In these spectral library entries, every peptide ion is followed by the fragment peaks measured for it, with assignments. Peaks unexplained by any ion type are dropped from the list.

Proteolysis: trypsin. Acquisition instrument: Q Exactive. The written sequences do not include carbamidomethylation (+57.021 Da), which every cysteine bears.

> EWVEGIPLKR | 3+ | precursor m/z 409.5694
<peaks>
513.351: 999 y(4)
683.455: 213 y(6)
175.119: 180 y(1)
812.503: 136 y(7)
416.299: 114 y(3)
286.140: 109 internal VEG
201.124: 101 internal VE-28
794.489: 100 y(7)-18
229.118: 97 internal VE
303.214: 82 y(2)
159.092: 74 imm(W)
187.071: 66 internal EG
102.054: 54 a(1)
298.119: 51 b(2)-18
496.325: 50 y(4)-17
288.134: 42 a(2)
183.150: 40 internal IP-28
286.186: 31 y(2)-17
339.239: 19 internal PLK
211.145: 16 internal IP
626.440: 12 y(5)
</peaks>
How sure: 99%